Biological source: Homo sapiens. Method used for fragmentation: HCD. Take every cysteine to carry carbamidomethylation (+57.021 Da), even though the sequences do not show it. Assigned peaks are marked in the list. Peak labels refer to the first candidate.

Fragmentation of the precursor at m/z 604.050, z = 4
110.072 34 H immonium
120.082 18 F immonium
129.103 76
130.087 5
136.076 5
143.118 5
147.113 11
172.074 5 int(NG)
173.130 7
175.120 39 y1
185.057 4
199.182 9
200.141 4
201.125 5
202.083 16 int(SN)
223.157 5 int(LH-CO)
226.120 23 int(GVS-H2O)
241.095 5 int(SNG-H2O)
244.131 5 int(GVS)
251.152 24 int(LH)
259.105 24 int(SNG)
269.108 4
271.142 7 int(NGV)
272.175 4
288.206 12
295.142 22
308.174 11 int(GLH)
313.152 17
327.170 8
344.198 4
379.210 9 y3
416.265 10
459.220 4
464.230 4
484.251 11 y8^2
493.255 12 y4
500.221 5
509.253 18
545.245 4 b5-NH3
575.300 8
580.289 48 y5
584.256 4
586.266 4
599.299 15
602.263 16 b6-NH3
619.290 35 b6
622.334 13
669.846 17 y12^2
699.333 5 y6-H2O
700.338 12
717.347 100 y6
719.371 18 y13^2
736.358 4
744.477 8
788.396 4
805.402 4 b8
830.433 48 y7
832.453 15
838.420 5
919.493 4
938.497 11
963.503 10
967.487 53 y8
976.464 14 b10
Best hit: KMSTNGVSNGVSNGLHLHSNGFR 0.90
Modifications: none
Formula: C100H161N35O33S
Monoisotopic mass: 2412.1717 Da
Bonds covered: 11 of 22
Protein: WD and tetratricopeptide repeats protein 1 (WDTC1, Q8N5D0)
Species: Homo sapiens
Measured neutral mass: 2412.171 Da